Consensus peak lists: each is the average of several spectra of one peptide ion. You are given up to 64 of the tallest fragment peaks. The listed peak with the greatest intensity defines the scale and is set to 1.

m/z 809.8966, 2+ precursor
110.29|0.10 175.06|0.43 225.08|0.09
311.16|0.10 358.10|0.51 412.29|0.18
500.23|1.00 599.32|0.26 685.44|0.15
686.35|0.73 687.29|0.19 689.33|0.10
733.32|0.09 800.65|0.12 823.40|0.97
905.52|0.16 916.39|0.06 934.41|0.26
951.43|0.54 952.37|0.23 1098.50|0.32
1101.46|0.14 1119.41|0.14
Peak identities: y_1 = 175.06 | y_4 = 500.23 | y_5 = 599.32 | y_6 = 686.35 | y_7 = 823.40 | y_7(2+) = 412.29 | y_8 = 951.43 | y_9 = 1098.50 | y_11(2+) = 689.33 | b_3 = 358.10 | b_9 = 1119.41 | y_8-NH3 = 934.41 | b_2-H2O = 225.08 | b_7-NH3 = 916.39 | b_9-H2O = 1101.46 | p-H2O(2+) = 800.65 | y_6 13C = 687.29 | y_8 13C = 952.37
Plausible peptides: {"IEDYFQHSVPEVR": 0.99}
PTMs: none | Matched intensity: 91% | Backbone bonds with an ion: 9 of 12 | Residues the ladder does not order: I1-E2, P10-V12

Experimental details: Taxonomy: Zea mays. Fragmentation by HCD. Fragment tolerance: 0.5 m/z.